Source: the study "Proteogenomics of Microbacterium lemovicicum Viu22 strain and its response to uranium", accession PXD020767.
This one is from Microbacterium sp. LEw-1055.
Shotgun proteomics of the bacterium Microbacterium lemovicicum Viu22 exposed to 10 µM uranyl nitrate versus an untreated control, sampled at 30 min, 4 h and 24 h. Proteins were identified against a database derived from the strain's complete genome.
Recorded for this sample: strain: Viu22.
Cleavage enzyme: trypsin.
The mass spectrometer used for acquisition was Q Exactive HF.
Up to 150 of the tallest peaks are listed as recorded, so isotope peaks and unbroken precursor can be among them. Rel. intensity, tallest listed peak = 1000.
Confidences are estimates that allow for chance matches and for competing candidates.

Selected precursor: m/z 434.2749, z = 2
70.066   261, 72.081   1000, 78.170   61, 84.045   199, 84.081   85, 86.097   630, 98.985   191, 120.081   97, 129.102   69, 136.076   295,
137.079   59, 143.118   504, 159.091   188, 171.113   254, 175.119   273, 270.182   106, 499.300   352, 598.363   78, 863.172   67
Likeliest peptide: GLVVPNIR, 99%
Modified residues: none
Chemical formula: C39H70N12O10
Intensity explained: 73%
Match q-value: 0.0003
Observed mass: 866.535 Da
Labelled peaks: 70.066 is imm(P), 72.081 is imm(V), 86.097 is imm(L/I), 143.118 is a2, 171.113 is b2, 175.119 is y1, 270.182 is b3, 499.300 is y4, 598.363 is y5